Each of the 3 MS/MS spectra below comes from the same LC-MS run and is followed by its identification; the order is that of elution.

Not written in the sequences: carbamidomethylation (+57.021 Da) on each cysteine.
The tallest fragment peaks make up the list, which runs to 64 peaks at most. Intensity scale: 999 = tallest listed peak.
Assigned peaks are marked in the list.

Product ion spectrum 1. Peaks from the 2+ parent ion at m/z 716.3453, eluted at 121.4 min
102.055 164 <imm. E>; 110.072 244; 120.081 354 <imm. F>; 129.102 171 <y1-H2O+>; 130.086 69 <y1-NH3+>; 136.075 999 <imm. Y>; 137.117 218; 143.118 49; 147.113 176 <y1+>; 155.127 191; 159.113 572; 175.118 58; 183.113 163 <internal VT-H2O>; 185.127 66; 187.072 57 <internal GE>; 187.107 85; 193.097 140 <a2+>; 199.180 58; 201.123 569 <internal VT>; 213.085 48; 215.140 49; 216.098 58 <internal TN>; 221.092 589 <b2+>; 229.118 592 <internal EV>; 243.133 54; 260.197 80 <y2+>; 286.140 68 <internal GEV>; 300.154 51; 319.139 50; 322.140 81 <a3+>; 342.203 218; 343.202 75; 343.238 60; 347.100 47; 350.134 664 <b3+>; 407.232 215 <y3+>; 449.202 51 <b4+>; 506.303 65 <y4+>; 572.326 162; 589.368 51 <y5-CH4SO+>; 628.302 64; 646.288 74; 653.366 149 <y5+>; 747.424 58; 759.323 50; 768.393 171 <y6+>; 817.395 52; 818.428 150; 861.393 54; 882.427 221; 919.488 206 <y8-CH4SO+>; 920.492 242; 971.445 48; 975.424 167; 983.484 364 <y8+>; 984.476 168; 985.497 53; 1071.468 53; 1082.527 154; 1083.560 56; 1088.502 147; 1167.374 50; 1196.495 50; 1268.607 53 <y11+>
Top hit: YGEVTNDFVM[Oxidation]LK (prob. 99%)
Calculated mass: 1430.6752 Da; Matched intensity: 60%; Species: Homo sapiens

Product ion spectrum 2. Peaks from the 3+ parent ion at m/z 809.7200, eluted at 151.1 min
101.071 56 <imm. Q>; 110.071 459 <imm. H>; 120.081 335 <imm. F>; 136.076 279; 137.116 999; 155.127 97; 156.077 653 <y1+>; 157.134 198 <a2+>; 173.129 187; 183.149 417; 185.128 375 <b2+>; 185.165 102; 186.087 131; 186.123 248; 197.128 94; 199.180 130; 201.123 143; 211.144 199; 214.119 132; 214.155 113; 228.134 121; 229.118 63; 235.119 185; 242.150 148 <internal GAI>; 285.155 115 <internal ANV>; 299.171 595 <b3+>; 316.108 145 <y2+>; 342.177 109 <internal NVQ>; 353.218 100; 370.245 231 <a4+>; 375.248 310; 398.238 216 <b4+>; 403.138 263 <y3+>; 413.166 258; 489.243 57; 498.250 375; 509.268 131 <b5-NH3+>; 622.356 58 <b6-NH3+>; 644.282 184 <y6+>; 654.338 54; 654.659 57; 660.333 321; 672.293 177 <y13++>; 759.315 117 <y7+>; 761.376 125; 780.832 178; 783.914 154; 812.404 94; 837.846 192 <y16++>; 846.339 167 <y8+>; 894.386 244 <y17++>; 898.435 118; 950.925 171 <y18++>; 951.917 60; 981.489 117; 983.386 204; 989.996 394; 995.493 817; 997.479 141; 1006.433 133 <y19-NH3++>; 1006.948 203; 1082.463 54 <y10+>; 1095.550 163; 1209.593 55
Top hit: LANVQLLDTDGGFVHSDGAISCH isolated at M+1 (prob. 90%)
Calculated mass: 2425.1332 Da; Matched intensity: 41%; Species: Homo sapiens

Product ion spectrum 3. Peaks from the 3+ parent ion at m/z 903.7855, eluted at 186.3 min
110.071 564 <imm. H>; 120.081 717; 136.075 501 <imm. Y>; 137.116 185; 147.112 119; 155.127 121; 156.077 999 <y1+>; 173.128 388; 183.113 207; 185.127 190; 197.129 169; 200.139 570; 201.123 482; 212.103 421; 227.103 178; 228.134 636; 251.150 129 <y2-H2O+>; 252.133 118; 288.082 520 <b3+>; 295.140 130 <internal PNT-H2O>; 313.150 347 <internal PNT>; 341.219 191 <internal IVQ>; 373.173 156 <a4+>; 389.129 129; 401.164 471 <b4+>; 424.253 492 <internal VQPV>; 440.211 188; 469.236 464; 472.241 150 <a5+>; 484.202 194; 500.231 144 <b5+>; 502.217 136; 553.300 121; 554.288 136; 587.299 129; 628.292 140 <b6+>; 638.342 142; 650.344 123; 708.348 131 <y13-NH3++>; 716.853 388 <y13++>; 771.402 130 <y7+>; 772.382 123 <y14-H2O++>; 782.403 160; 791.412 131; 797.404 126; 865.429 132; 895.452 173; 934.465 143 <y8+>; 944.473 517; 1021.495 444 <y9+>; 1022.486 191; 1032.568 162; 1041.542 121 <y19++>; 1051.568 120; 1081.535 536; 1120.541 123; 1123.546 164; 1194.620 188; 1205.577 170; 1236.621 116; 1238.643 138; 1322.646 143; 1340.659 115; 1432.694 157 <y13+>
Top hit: N[Deamidated]GDIVQPVLNPEPNTVSYSQSSLIH (prob. 90%)
Calculated mass: 2708.3293 Da; Matched intensity: 40%

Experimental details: Sample source (organism): Homo sapiens. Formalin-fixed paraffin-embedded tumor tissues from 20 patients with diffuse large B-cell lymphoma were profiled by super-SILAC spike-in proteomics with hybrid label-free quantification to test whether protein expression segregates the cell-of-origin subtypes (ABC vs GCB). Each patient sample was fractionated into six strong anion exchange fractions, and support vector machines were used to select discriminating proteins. Experimental condition: material: formalin-fixed paraffin-embedded tumor tissue; clinical group: diffuse large B-cell lymphoma; mixed: patient tumor and super-SILAC cell line standard; extract: tryptic peptides, strong anion exchange fractionation. Acquired with HCD fragmentation.